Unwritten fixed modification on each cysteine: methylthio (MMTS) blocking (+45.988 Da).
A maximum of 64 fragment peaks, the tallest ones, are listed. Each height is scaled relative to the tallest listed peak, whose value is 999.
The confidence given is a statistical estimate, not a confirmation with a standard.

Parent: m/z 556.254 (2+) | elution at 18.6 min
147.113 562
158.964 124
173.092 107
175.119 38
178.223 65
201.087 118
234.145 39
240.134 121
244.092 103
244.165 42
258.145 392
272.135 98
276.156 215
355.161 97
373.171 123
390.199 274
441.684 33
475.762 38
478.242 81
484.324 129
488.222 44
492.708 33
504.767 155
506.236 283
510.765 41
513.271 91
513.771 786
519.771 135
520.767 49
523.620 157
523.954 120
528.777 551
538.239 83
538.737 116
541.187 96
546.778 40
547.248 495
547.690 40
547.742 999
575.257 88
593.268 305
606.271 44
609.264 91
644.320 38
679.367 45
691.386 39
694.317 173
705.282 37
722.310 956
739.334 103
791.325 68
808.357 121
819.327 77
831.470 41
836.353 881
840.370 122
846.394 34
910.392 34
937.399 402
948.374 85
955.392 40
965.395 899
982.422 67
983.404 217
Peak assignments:
mz,ion
147.113,y1
276.156,y2
390.199,y3
606.271,y5
840.370,y7
955.392,y8
272.135,b2
506.236,b4
593.268,b5
722.310,b6
836.353,b7
965.395,b8
258.145,y2-H2O
373.171,y3-NH3
488.222,b4-H2O
575.257,b5-H2O
705.282,b6-NH3
819.327,b7-NH3
948.374,b8-NH3
478.242,a4
694.317,a6
808.357,a7
937.399,a8
547.248,precursor-H2O 2+
547.742,precursor-NH3 2+
244.092,internal EN
Call: RDSFSENEK
Est. probability: 99%
Chemical formula: C45H70N14O19; Explained intensity: 65%; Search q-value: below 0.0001; Measured neutral mass: 1110.493 Da; Order not fixed by the main ion series: S3-F4

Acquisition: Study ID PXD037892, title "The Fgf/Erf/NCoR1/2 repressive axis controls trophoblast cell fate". Origin (species): Mus musculus. Experimental condition: strain: TSGFP trophoblast stem cell line; material: trophoblast stem cells; genotype: Tbl1x-3xFlag overexpression; treatment: PD0325901; dose: 3 µM; extract: anti-FLAG co-immunoprecipitation of nuclear extract, on-bead digest; method: Orbitrap Fusion Lumos. Proteins were subjected to digestion with trypsin. Frag. method: HCD.